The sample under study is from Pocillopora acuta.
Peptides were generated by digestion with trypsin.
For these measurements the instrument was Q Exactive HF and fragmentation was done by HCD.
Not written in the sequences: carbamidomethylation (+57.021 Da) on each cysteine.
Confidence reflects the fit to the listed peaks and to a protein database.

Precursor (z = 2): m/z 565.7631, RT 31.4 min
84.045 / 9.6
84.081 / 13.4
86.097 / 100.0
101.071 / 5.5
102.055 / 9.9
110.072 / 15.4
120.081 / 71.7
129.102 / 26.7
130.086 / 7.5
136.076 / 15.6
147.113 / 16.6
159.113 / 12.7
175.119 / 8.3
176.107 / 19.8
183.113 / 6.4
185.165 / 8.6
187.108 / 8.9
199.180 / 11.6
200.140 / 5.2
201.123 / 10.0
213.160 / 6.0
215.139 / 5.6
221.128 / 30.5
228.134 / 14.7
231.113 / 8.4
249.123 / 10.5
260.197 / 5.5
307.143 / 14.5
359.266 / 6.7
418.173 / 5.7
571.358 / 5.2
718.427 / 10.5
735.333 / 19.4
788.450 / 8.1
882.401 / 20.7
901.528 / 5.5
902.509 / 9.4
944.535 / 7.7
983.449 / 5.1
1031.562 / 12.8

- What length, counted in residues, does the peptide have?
  Peptide length = 9 residues.

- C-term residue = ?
  It is lysine (K).

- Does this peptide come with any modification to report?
  The answer is no.

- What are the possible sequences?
  FTFGLEECK (prob. 0.99)

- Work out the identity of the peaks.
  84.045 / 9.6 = immonium E-H2O
84.081 / 13.4 = immonium K-NH3
86.097 / 100.0 = immonium L/I
101.071 / 5.5 = ?
102.055 / 9.9 = immonium E
110.072 / 15.4 = ?
120.081 / 71.7 = immonium F
129.102 / 26.7 = y1-H2O
130.086 / 7.5 = y1-NH3
136.076 / 15.6 = ?
147.113 / 16.6 = y1
159.113 / 12.7 = ?
175.119 / 8.3 = ?
176.107 / 19.8 = ?
183.113 / 6.4 = ?
185.165 / 8.6 = ?
187.108 / 8.9 = ?
199.180 / 11.6 = ?
200.140 / 5.2 = ?
201.123 / 10.0 = ?
213.160 / 6.0 = ?
215.139 / 5.6 = ?
221.128 / 30.5 = a2
228.134 / 14.7 = ?
231.113 / 8.4 = b2-H2O
249.123 / 10.5 = b2
260.197 / 5.5 = ?
307.143 / 14.5 = y2
359.266 / 6.7 = ?
418.173 / 5.7 = y3-H2O
571.358 / 5.2 = ?
718.427 / 10.5 = ?
735.333 / 19.4 = y6
788.450 / 8.1 = ?
882.401 / 20.7 = y7
901.528 / 5.5 = ?
902.509 / 9.4 = ?
944.535 / 7.7 = ?
983.449 / 5.1 = y8
1031.562 / 12.8 = ?

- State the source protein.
  CUB and zona pellucida-like domain-containing protein 1 (PMEA_00024742, A0AAU9XKK1, Pocillopora meandrina), residues 201 to 209.

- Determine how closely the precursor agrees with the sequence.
  +0.2 ppm, based on a calculated m/z of 565.7630.